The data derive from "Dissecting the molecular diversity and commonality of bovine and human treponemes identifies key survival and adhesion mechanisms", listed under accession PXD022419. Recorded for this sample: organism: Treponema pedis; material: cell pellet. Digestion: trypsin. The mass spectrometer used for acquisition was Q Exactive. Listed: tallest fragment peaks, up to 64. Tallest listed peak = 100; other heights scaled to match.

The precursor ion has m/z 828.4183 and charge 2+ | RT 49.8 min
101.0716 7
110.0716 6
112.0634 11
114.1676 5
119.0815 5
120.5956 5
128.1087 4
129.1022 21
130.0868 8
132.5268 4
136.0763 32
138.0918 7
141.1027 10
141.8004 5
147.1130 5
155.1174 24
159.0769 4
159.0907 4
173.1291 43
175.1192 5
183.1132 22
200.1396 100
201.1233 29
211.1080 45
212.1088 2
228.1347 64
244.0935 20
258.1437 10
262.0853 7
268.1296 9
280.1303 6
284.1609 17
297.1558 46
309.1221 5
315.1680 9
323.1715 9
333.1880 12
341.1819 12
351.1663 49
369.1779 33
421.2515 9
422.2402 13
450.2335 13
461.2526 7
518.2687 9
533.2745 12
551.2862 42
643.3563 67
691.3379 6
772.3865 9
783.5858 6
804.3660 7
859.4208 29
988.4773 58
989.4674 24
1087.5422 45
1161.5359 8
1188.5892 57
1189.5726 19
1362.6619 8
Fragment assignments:
mz,ion
159.0769,internal-GT
173.1291,internal-TV-CO
175.1192,y1
183.1132,a2
201.1233,internal-TV
211.1080,b2
212.1088,b2 iso1
258.1437,internal-GTV
268.1296,b3
333.1880,y3
341.1819,a4
351.1663,b4-H2O
369.1779,b4
450.2335,b5-H2O
551.2862,b6-H2O
643.3563,y6
859.4208,y8
988.4773,y9
1087.5422,y10
1188.5892,y11
1362.6619,b14-H2O
Call: LN(-nh3)GTVTVESEPNVGTR
ID confidence: 0.60
Lower-ranked matches: -
Observed mass: 1654.822 Da